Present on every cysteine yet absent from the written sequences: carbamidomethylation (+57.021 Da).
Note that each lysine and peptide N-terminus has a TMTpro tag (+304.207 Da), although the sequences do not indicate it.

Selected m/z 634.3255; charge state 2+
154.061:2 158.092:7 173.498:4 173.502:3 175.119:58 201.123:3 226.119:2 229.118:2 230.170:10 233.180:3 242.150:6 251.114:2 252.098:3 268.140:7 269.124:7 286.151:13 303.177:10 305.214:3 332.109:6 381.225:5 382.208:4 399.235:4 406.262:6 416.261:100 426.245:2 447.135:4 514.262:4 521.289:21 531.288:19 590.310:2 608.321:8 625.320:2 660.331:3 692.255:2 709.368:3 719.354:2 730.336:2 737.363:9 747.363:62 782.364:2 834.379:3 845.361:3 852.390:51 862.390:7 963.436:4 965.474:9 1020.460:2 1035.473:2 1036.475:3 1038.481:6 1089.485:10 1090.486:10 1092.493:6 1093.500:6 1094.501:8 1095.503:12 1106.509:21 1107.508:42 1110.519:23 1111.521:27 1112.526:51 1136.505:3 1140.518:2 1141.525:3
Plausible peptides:
1. TDSEDLQR (very strong)
Modifications: only the fixed ones; Elemental formula: C45[13C]7H87N13[15N]2O21; Cleavages seen: 7 of 7; Species: Rattus norvegicus
Peaks accounted for:
416.261 y3
747.363 y6
175.119 y1
852.390 b5
521.289 b2
531.288 y4
286.151 y2-NH3
303.177 y2
965.474 b6
737.363 b4
608.321 b3
862.390 y7
158.092 y1-NH3
332.109 int(DSE)
242.150 int(LQ)
406.262 b1
399.235 y3-NH3
514.262 y4-NH3
447.135 int(DSED)
201.123 int(DL-CO)
660.331 y5
834.379 b5-H2O
845.361 y7-NH3
709.368 a4
305.214 cleaved tag
590.310 b3-H2O
730.336 y6-NH3
229.118 int(DL)
625.320 precursor-H2O++
719.354 b4-H2O

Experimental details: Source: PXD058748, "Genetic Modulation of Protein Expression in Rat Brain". Taxon: Rattus norvegicus. Sample details: material: whole brain. Protease used: trypsin. Fragmentation was carried out by HCD, with Orbitrap Fusion as the instrument.